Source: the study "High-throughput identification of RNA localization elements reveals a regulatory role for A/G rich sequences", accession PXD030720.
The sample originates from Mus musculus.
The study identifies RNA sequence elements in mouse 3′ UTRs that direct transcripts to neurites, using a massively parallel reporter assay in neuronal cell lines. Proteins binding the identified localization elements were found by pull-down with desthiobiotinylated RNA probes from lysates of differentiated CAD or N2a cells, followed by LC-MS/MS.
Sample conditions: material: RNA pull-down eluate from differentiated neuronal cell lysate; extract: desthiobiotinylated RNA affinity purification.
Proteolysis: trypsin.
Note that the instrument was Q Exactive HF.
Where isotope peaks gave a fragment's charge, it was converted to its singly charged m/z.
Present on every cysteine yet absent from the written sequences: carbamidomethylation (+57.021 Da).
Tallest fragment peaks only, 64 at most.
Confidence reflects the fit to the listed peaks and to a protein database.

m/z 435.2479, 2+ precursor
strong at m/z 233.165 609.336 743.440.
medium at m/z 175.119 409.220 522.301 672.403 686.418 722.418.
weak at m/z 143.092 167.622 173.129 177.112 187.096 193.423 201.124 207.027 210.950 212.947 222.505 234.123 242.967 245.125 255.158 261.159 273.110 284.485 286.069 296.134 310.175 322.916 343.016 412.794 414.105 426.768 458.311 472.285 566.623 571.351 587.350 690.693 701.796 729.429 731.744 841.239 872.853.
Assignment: FLGKYNK - 30% / FIISFSR - 5%
Another sequence also explains some of the peaks.
Observed mass: 868.481 Da
Marked peaks (best match): 233.17 [a2], 261.16 [b2], 609.34 [b5], 722.42 [y6]